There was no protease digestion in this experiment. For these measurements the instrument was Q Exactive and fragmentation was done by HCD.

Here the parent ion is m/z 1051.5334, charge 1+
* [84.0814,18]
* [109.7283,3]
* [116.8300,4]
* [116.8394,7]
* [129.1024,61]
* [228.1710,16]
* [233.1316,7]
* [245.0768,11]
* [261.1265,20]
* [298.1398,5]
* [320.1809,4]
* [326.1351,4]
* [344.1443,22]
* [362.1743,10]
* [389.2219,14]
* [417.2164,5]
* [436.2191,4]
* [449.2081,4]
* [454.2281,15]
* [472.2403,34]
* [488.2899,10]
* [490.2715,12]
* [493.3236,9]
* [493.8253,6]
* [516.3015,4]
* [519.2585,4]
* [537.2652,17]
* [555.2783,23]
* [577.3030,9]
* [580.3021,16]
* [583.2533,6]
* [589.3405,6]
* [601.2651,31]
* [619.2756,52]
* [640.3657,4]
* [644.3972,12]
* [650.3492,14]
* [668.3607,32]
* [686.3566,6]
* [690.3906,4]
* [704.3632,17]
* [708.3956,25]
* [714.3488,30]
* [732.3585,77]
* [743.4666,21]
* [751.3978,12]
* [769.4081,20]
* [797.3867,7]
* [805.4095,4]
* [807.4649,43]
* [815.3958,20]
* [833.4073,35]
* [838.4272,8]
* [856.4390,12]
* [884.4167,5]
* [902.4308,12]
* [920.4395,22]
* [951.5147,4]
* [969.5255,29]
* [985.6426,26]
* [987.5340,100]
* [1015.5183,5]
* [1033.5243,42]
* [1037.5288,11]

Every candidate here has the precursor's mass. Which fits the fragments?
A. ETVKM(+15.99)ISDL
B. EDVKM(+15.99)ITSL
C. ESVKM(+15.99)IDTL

B
Count of matched b and y ions: 2 for A, 11 for B and 2 for C.

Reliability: 0.99
What each peak is: 987.5340 [parent-CH4SO]; 732.3585 [b6]; 619.2756 [b5]; 807.4649 [y7]; 1033.5243 [parent-H2O]; 833.4073 [b7]; 472.2403 [b4]; 668.3607 [b6-CH4SO]; 601.2651 [b5-H2O]; 714.3488 [b6-H2O]; 708.3956 [y6]; 555.2783 [b5-CH4SO]; 920.4395 [b8]; 344.1443 [b3]; 743.4666 [y7-CH4SO]; 769.4081 [b7-CH4SO]; 261.1265 [int M(+15.99)I]; 815.3958 [b7-H2O]; 84.0814 [immonium K-NH3]; 704.3632 [a6]; 228.1710 [int VK]; 580.3021 [y5]; 454.2281 [b4-H2O]; 389.2219 [int KM(+15.99)I]; 490.2715 [int KM(+15.99)IT]; 856.4390 [b8-CH4SO]; 902.4308 [b8-H2O]; 644.3972 [y6-CH4SO]; 245.0768 [b2]; 488.2899 [int VKM(+15.99)I]; 362.1743 [int M(+15.99)IT]; 233.1316 [int M(+15.99)I-CO]; 449.2081 [int M(+15.99)ITS]; 516.3015 [y5-CH4SO]; 320.1809 [y3]; 690.3906 [y6-H2O]; 805.4095 [a7]